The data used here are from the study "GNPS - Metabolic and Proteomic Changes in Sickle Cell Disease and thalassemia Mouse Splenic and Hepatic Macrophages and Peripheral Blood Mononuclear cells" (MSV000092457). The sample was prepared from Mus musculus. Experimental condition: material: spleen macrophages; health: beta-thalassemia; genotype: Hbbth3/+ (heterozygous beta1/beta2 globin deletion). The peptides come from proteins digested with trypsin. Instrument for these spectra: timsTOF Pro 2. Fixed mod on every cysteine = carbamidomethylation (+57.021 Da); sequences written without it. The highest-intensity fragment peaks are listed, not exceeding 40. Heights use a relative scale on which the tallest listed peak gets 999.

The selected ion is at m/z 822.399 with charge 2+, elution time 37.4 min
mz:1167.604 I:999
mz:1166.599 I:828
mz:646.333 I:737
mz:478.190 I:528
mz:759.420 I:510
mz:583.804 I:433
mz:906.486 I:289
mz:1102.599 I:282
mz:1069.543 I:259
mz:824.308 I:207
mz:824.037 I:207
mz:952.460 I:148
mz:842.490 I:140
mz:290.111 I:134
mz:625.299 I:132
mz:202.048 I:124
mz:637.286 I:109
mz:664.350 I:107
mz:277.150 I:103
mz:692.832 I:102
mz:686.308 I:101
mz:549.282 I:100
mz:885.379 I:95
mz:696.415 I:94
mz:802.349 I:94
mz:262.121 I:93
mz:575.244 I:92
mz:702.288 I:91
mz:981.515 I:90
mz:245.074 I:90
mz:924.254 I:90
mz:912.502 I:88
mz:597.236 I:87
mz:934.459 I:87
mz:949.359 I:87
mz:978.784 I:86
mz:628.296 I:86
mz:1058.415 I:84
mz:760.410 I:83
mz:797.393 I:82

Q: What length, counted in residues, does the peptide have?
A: 13 amino acid residues.

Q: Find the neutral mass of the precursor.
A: With 1.00728 as the proton mass, (m/z − 1.00728) × 2 = 1642.783 Da.

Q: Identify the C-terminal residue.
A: Arginine, R.

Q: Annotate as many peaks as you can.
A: 549.28 (y4+) | 646.33 (y5+ +P) | 759.42 (y6+ +L) | 906.49 (y7+ +F) | 1069.54 (y8+ +Y) | 1166.60 (y9+ +P) | 583.80 (y9++) | 692.83 (y10++ +W[+31.9898]) | 478.19 (b4+) | 575.24 (b5+ +P) | 885.38 (b7+ +YF) | 842.49 (y7-CH4SO+) | 1102.60 (y9-CH4SO+) | 290.11 (int AW[+31.9898]) | 1167.60 (y9+ isotope)

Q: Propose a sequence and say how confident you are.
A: STAW[+31.9898]PYFLPM[+15.9949]LNR, probability 0.85; else anything else, probability 0.15